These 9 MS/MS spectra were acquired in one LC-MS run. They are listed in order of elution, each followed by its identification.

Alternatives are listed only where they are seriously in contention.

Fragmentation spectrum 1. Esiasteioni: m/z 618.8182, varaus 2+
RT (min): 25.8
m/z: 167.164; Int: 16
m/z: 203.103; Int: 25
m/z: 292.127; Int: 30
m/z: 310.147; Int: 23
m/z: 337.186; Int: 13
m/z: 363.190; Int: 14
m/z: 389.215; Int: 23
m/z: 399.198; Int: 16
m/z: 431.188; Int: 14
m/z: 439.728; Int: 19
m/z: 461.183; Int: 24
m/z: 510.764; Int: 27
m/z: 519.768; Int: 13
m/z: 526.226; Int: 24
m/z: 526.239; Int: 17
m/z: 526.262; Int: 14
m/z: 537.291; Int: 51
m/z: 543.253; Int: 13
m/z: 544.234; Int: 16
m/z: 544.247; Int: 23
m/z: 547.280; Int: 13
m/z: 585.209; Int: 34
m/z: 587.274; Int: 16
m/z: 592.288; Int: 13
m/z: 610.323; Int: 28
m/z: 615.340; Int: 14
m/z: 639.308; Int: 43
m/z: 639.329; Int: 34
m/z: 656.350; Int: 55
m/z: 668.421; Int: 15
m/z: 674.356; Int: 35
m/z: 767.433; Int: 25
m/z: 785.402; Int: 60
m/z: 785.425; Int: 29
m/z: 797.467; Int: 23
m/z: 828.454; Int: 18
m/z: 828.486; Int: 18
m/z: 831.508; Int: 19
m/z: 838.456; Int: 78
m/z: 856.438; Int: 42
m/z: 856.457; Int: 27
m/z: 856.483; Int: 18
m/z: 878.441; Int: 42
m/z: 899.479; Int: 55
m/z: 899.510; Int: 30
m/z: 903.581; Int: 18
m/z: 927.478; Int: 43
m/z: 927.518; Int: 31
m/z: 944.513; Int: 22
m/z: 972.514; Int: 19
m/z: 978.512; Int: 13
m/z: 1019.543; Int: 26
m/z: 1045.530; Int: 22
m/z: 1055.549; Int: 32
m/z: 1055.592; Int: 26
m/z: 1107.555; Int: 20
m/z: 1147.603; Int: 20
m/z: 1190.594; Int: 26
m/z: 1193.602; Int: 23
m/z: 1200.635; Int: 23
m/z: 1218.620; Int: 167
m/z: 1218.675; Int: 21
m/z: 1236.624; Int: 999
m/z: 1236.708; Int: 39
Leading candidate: EEERLKAAQY
Match confidence: 90%
Molecular formula: C53H85N15O19; Monoisotopic mass: 1235.6146 Da; Bond coverage: 5 of 9
Ion assignments: 292.127 -> y2-H2O, 519.768 -> b9-NH3²⁺, 526.226 -> b4-H2O, 544.234 -> b4, 639.308 -> b5-H2O, 785.425 -> b6, 828.454 -> a7, 838.456 -> b7-H2O, 856.457 -> b7, 927.478 -> b8, 1055.549 -> b9, 1236.624 -> precursor

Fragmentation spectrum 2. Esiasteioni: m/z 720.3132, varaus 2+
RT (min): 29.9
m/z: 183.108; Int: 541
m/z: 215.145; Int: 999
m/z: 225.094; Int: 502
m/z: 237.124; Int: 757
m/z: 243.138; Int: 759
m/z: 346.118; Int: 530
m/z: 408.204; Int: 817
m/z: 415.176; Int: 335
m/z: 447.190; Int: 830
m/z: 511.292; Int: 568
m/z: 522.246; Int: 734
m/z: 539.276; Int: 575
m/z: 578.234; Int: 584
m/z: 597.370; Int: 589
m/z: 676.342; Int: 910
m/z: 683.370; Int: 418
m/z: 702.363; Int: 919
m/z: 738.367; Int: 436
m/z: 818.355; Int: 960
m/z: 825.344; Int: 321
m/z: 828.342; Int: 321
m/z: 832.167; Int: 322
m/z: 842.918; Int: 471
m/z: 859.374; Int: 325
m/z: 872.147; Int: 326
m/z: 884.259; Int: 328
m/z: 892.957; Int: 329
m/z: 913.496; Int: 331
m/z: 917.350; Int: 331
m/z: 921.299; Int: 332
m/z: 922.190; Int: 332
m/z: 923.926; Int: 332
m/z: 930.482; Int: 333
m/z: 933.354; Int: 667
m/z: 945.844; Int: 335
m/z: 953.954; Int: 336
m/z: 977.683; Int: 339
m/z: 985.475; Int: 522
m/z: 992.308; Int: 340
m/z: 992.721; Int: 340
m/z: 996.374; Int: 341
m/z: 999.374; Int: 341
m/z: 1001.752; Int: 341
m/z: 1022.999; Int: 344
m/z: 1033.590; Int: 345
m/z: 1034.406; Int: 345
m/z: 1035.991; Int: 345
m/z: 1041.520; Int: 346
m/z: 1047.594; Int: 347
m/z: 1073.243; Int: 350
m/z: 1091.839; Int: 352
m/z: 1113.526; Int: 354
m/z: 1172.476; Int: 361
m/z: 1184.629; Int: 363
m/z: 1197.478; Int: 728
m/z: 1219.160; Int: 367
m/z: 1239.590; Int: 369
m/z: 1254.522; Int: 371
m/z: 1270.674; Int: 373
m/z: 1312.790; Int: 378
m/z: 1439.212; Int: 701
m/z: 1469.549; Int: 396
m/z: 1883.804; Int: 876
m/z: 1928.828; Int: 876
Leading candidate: LEYTDENQHQY
Match confidence: 90%
Molecular formula: C62H86N16O24; Monoisotopic mass: 1438.6001 Da; Bond coverage: 5 of 10
Ion assignments: 243.138 -> b2, 447.190 -> y3, 818.355 -> y6, 933.354 -> y7, 1034.406 -> y8, 1197.478 -> y9

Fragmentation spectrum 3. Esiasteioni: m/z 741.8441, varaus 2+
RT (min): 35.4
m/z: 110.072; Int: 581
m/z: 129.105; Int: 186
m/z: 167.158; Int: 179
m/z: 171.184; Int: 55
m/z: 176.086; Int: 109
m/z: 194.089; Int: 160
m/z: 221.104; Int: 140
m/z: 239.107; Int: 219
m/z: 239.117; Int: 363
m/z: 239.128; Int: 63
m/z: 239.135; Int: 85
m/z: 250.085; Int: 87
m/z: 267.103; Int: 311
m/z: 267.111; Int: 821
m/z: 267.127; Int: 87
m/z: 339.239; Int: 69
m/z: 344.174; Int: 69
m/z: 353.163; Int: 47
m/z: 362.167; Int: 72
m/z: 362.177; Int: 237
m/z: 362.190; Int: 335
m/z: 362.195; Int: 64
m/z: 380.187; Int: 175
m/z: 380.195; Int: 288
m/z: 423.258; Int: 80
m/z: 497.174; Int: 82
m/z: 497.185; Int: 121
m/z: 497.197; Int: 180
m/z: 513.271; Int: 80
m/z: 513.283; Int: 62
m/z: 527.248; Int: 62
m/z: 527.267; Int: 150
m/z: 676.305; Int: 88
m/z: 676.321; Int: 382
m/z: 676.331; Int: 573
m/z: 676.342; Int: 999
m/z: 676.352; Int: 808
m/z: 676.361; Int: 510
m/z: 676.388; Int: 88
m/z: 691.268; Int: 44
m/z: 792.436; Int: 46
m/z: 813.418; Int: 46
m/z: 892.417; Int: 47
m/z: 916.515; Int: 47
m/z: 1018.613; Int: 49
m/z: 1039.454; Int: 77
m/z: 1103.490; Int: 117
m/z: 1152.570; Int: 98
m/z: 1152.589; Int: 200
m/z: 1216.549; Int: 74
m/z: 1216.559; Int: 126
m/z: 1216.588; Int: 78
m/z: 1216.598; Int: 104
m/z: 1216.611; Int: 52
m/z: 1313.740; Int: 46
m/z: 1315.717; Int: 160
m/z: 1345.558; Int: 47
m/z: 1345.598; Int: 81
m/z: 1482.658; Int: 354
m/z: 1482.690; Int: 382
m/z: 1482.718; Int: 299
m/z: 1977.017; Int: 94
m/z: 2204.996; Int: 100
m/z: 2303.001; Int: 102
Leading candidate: HEIFTDPRTM(ox)GY
Match confidence: 90%
Molecular formula: C65H95N17O21S; Monoisotopic mass: 1481.6609 Da; Bond coverage: 5 of 11
Ion assignments: 110.072 -> imm H, 239.107 -> y2, 239.117 -> a2, 267.111 -> b2, 362.167 -> y6-NH3²⁺, 362.177 -> b3-H2O, 380.195 -> b3, 527.267 -> b4, 676.342 -> y6-CH4SO, 892.417 -> y8-CH4SO, 1103.490 -> y9, 1152.570 -> y10-CH4SO, 1216.559 -> y10, 1345.598 -> y11

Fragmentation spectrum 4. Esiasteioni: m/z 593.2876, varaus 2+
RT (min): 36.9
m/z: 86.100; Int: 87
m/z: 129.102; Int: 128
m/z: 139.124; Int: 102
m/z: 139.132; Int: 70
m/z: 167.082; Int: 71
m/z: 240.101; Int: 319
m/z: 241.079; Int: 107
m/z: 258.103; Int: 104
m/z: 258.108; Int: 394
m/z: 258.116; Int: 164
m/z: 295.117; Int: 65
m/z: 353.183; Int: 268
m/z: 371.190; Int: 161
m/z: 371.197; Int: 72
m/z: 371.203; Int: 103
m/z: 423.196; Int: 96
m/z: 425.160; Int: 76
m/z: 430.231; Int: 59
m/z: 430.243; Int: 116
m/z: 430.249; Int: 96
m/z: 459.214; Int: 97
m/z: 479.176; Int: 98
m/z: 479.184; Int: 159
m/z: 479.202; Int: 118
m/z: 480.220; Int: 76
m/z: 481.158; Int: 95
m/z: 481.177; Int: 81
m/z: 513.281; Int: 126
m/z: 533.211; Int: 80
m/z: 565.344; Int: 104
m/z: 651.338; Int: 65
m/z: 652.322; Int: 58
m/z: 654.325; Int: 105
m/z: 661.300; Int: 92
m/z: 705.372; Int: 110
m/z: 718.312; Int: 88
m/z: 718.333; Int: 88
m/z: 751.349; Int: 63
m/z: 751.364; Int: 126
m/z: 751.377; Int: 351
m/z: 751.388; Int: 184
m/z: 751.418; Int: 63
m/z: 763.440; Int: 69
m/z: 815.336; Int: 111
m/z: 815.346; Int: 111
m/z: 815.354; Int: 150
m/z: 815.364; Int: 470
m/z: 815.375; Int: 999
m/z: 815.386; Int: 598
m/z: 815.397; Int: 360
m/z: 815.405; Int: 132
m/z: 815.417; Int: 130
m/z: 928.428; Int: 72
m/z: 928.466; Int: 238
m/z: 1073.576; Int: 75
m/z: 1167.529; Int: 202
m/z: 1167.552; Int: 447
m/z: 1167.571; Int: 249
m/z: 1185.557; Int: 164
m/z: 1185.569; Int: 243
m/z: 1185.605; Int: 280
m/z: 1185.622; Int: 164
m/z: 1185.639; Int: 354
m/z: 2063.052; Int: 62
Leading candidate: QEIPGKFM(ox)GY
Match confidence: 99%
Molecular formula: C54H80N12O16S; Monoisotopic mass: 1184.5536 Da; Bond coverage: 5 of 9
Ion assignments: 240.101 -> b2-H2O, 241.079 -> b2-NH3, 258.108 -> b2, 353.183 -> b3-H2O, 371.190 -> b3, 430.243 -> internal PGKF, 533.211 -> y4, 654.325 -> y6-CH4SO, 661.300 -> y5, 718.333 -> y6, 751.377 -> y7-CH4SO, 815.375 -> y7, 928.466 -> y8, 1185.557 -> precursor

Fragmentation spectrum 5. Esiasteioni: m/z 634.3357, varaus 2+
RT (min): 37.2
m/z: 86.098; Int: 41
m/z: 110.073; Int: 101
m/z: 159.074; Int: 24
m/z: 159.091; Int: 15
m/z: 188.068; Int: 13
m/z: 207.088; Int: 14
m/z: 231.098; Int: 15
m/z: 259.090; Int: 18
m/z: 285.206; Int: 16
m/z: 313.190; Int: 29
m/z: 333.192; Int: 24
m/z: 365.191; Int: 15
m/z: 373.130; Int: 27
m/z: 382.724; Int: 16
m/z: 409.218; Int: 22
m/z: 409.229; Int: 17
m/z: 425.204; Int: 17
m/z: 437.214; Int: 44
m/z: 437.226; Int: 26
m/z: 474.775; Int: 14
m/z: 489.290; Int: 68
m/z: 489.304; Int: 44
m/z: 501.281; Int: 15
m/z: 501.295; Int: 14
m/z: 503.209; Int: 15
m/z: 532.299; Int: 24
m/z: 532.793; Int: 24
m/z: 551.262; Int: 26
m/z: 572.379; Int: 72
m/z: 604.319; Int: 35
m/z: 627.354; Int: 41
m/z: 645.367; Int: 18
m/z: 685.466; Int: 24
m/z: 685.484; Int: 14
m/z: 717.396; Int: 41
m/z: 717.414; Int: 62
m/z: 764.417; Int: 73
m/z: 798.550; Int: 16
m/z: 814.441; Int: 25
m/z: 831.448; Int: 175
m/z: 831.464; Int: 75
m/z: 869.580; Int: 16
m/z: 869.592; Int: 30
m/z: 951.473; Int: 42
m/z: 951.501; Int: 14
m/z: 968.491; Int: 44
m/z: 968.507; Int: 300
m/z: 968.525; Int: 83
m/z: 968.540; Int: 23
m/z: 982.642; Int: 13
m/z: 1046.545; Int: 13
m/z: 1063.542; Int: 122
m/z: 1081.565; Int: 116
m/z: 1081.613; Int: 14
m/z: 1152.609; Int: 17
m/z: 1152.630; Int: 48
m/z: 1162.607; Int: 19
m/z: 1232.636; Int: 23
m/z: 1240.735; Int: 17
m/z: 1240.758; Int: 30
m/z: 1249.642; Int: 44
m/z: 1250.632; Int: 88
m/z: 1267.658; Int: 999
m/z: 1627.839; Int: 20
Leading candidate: DALHNLDRKW
Match confidence: 99%
Molecular formula: C56H86N18O16; Monoisotopic mass: 1266.6469 Da; Bond coverage: 7 of 9
Ion assignments: 86.098 -> imm L/I, 110.073 -> imm H, 159.074 -> a2, 159.091 -> imm W, 333.192 -> y2, 365.191 -> internal LHN, 409.218 -> a4, 437.214 -> b4, 489.290 -> y3, 532.299 -> y8-H2O²⁺, 551.262 -> b5, 604.319 -> y4, 717.396 -> y5, 831.448 -> y6, 951.473 -> y7-NH3, 968.507 -> y7, 1046.545 -> b9-NH3, 1152.630 -> y9, 1267.658 -> precursor

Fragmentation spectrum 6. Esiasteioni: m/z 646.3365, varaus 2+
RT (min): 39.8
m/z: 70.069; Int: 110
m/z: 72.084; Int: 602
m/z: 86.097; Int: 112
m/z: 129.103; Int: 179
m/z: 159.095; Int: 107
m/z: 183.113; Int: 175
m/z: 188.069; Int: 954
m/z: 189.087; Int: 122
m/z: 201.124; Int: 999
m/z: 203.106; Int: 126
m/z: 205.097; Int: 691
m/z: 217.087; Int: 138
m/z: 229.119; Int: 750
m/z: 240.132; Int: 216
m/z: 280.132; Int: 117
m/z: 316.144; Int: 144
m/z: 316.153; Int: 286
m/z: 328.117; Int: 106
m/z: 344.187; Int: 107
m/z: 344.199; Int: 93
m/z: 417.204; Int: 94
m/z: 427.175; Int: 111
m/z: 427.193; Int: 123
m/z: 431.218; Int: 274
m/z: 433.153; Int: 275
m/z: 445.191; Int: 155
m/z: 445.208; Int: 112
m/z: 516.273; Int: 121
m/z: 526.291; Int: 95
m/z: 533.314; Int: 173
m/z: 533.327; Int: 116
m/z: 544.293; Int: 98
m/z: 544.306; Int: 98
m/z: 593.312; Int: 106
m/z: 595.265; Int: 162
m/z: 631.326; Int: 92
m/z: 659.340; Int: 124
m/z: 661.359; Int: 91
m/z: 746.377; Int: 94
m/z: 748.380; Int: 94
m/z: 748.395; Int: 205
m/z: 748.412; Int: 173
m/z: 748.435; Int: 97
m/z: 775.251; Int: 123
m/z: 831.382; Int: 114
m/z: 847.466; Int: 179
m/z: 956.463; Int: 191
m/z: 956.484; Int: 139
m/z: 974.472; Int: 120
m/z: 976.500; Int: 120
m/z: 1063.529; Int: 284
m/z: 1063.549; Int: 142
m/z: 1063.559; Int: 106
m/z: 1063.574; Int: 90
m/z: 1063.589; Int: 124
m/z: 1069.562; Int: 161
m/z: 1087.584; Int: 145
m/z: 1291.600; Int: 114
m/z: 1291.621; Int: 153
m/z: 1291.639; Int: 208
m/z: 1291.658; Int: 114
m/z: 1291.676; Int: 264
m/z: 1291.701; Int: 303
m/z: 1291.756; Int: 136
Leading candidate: VESEVSQKSLW
Match confidence: 99%
Molecular formula: C57H90N14O20; Monoisotopic mass: 1290.6456 Da; Bond coverage: 8 of 10
Ion assignments: 86.097 -> imm L/I, 201.124 -> a2, 205.097 -> y1, 229.119 -> b2, 316.153 -> b3, 427.175 -> b4-H2O, 445.191 -> b4, 516.273 -> y4-NH3, 533.314 -> y4, 544.293 -> b10²⁺, 661.359 -> y5, 748.395 -> y6, 847.466 -> y7, 956.463 -> b9-H2O, 974.472 -> b9, 976.500 -> y8, 1063.549 -> y9, 1069.562 -> b10-H2O, 1087.584 -> b10, 1291.658 -> precursor

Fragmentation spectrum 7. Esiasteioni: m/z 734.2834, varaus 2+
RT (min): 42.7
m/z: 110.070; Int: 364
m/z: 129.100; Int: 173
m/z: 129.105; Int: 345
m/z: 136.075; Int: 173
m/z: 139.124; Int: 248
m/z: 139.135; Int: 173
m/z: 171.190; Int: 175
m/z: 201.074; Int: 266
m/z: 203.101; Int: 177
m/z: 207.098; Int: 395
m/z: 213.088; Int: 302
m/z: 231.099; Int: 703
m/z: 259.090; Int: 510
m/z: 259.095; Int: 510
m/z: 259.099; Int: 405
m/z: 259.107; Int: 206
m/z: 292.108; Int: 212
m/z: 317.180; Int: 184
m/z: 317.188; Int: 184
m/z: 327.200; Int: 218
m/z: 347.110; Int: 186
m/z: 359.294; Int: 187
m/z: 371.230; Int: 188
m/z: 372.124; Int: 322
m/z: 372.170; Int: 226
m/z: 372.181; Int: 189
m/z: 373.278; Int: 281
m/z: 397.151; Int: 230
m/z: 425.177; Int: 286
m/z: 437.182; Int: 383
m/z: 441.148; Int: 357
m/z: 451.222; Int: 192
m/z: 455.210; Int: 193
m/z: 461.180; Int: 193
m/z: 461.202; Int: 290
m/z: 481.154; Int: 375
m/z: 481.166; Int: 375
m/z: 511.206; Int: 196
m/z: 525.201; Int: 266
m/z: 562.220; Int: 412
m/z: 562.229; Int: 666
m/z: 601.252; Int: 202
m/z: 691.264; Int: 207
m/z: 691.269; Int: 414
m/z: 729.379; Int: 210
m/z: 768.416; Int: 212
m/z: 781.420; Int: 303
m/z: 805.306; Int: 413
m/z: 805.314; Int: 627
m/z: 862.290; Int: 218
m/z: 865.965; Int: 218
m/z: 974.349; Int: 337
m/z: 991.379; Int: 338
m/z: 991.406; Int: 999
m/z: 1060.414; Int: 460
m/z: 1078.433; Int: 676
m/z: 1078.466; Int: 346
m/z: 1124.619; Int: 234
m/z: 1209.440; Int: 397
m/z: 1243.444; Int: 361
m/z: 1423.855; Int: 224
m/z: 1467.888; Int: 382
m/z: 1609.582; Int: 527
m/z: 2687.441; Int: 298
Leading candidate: EEMSWNEGDHSF
Match confidence: 99%
Molecular formula: C62H82N16O24S; Monoisotopic mass: 1466.5409 Da; Bond coverage: 6 of 11
Ion assignments: 110.070 -> imm H, 231.099 -> a2, 259.090 -> b2, 372.124 -> b3-H2O, 372.170 -> y3-H2O, 562.229 -> y5, 691.269 -> y6, 805.314 -> y7, 974.349 -> y8-NH3, 991.379 -> y8, 1060.414 -> y9-H2O, 1078.433 -> y9, 1209.440 -> y10

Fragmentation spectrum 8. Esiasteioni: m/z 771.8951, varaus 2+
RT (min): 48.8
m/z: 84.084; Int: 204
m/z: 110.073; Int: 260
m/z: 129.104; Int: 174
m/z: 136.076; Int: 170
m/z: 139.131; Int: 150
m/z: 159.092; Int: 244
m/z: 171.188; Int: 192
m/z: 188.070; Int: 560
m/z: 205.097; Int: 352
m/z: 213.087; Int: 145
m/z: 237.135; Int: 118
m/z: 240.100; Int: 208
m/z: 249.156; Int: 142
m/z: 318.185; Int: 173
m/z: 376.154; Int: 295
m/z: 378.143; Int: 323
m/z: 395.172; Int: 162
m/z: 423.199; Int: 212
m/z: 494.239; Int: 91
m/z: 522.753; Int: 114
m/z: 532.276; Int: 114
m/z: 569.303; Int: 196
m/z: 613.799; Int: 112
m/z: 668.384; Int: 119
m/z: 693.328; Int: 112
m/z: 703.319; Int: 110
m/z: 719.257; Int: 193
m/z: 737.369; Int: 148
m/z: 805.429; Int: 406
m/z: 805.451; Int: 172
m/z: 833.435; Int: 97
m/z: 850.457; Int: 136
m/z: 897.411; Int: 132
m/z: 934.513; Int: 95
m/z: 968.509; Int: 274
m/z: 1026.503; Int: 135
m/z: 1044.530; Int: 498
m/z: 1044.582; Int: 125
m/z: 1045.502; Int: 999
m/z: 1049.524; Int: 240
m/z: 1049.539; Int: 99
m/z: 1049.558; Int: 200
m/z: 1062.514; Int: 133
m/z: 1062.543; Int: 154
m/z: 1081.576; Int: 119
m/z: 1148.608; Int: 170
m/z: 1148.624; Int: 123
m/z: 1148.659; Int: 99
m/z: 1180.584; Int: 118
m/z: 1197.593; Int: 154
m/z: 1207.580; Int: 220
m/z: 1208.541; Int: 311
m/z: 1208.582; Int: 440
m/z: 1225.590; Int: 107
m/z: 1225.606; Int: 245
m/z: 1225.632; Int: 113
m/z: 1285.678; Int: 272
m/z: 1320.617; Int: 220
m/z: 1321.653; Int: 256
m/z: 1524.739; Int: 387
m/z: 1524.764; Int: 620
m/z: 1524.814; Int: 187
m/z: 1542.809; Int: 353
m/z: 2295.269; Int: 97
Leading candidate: QEHVSRIPDYLW
Match confidence: 99%
Molecular formula: C71H103N19O20; Monoisotopic mass: 1541.7627 Da; Bond coverage: 8 of 11
Ion assignments: 110.073 -> imm H, 136.076 -> imm Y, 159.092 -> imm W, 205.097 -> y1, 213.087 -> internal PD, 237.135 -> internal HV, 240.100 -> b2-H2O, 318.185 -> y2, 376.154 -> internal PDY, 378.143 -> b3-NH3, 395.172 -> b3, 494.239 -> b4, 693.328 -> y5, 737.369 -> b6, 833.435 -> b7-NH3, 850.457 -> b7, 1044.530 -> b9-H2O, 1045.502 -> b9-NH3, 1049.539 -> y8, 1062.543 -> b9, 1148.608 -> y9, 1207.580 -> b10-H2O, 1208.582 -> b10-NH3, 1225.590 -> b10, 1285.678 -> y10, 1321.653 -> b11-NH3

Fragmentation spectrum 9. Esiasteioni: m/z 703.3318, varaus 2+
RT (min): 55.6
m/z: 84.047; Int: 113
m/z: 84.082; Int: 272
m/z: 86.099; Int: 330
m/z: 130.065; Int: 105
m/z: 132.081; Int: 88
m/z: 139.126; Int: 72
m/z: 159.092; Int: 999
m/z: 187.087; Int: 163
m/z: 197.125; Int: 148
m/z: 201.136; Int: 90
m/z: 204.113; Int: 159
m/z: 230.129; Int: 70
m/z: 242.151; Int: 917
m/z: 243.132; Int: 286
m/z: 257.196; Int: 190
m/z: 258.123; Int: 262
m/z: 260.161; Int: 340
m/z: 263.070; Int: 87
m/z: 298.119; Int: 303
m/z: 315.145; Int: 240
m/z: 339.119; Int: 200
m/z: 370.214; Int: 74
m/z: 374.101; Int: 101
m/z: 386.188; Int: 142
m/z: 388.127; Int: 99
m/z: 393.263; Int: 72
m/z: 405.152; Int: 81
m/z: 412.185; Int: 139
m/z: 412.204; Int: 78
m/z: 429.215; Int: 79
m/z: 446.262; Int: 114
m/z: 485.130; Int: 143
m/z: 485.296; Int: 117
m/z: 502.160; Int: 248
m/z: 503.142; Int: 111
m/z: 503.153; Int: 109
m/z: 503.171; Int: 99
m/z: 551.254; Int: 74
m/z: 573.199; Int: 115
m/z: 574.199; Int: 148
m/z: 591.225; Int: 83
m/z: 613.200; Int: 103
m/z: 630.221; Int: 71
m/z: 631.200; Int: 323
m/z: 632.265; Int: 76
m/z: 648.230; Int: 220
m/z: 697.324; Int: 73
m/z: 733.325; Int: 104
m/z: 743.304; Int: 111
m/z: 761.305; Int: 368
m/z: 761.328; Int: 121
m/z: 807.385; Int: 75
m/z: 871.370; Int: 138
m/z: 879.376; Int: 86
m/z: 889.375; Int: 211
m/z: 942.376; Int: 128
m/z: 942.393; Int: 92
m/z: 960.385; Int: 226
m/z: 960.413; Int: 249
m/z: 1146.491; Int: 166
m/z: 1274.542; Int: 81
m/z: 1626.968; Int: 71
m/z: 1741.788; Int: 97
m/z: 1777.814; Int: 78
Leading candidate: QEM(ox)DAGLQAWQL
Match confidence: 99%
Molecular formula: C60H92N16O21S; Monoisotopic mass: 1404.6344 Da; Bond coverage: 5 of 11
Ion assignments: 159.092 -> imm W, 230.129 -> internal AW-CO, 242.151 -> y2-H2O, 243.132 -> y2-NH3, 258.123 -> internal AW, 260.161 -> y2, 263.070 -> internal M(ox)D, 315.145 -> internal WQ, 429.215 -> y3-NH3, 502.160 -> b4-H2O, 503.142 -> b4-NH3, 573.199 -> b5-H2O, 630.221 -> b6-H2O, 631.200 -> b6-NH3, 648.230 -> b6, 743.304 -> b7-H2O, 871.370 -> b8-H2O, 889.375 -> b8, 942.393 -> b9-H2O, 960.413 -> b9, 1146.491 -> b10, 1274.542 -> b11

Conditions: The sample material stems from Homo sapiens. Sample details: strain: LCL 721.220; material: B-lymphoblast cell line; genotype: HLA-B*44:02 with tapasin; extract: MHC class I immunoaffinity purified peptides, acid eluted; fraction: 7. No protease was added before measurement. Data were collected on TripleTOF 5600.